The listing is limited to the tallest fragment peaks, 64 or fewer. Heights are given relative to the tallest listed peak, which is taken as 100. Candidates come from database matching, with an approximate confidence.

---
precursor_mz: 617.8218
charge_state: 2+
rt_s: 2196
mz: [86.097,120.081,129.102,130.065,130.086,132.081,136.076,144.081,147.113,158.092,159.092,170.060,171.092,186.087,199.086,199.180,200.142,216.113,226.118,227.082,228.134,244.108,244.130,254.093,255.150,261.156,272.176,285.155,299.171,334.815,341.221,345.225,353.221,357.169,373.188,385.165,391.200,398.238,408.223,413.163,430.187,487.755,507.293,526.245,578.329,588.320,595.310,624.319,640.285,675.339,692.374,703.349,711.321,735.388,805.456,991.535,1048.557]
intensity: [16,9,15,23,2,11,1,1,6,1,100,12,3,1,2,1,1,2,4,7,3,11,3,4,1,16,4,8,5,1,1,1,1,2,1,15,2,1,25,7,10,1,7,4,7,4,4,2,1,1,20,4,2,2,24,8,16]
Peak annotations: {"y1 +K": 147.11, "y2 +N": 261.16, "y3 +F": 408.22, "y4 +V": 507.29, "y5 +A": 578.33, "y6 +N": 692.37, "y7 +L": 805.46, "y8 +W": 991.54, "y9 +G": 1048.56, "b2 +WG": 244.11, "b3 +W": 430.19, "y1-H2O": 129.10, "y1-NH3": 130.09, "y2-NH3": 244.13, "y3-NH3": 391.20, "y6-NH3": 675.34, "y8-NH3^2": 487.76, "b5-NH3": 640.29, "b6-NH3": 711.32, "a2": 216.11, "internal-NA-CO": 158.09, "internal-NA": 186.09, "internal-LN": 228.13, "internal-NAV": 285.16, "internal-LNA": 299.17, "internal-LNAV": 398.24, "Imm-L/I": 86.10, "Imm-F": 120.08, "Imm-W": 159.09}
ID: WGWLNAVFNK
Estimated probability: 99%
Modified residues: none
Chemical formula: C61H83N15O13
Calculated mass: 1233.6295 Da
Error: -0.3 ppm
Intensity explained: 72%
Protein's organism: Homo sapiens
Observed mass: 1233.629 Da
Stretches of unproven order: none

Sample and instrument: Species of origin: Homo sapiens. The sample: run type: fraction series; strain: Hep3B; material: cells; health: hepatocellular carcinoma; method: Q Exactive, data-dependent LC-MS/MS; fraction: fraction 23. Fragmentation used: HCD.